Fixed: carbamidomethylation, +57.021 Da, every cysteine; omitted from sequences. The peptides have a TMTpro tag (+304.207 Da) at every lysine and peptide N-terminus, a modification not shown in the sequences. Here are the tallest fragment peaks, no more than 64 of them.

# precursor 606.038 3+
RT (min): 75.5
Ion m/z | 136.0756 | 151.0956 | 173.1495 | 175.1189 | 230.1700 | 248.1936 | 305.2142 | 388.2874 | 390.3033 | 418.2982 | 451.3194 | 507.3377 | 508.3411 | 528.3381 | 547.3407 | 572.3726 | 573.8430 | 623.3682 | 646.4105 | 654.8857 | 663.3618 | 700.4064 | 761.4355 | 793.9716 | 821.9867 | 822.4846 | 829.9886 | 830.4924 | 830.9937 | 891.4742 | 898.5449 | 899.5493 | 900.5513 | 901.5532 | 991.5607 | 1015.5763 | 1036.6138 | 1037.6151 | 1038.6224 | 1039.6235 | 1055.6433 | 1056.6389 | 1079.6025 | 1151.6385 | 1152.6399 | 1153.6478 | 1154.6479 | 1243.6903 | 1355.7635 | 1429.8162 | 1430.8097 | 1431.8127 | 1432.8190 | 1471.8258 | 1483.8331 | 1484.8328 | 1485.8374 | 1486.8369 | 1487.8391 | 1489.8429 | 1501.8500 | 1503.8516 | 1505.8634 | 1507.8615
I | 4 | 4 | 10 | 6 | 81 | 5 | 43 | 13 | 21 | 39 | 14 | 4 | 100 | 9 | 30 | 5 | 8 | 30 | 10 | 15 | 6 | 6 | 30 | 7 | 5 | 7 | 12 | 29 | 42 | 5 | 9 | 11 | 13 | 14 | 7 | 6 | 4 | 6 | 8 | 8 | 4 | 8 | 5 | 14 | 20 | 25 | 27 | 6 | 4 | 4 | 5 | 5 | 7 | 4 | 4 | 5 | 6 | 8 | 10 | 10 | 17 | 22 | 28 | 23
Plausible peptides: {"IEVDKN[+0.9840]GK": "confident"}
Modified residues: deamidation on N6
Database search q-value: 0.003
Species: Homo sapiens
Measured neutral mass: 1815.092 Da
Peak assignments: 451.3194 [y1 +K], 508.3411 [y2 +G], 623.3682 [y3 +N[+0.9840]], 528.3381 [y4²⁺ +K], 418.2982 [b1 +I], 547.3407 [b2 +E], 646.4105 [b3 +V], 761.4355 [b4 +D], 654.8857 [b6²⁺ +KN[+0.9840]], 390.3033 [a1], 663.3618 [DKN[+0.9840] internal], 305.2142 [whole tag]

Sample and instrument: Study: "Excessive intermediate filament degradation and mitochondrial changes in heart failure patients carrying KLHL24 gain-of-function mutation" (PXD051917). The sample was obtained from Homo sapiens. The protease here was trypsin. Tandem mass spectra were obtained on Orbitrap Exploris 480 by means of HCD fragmentation.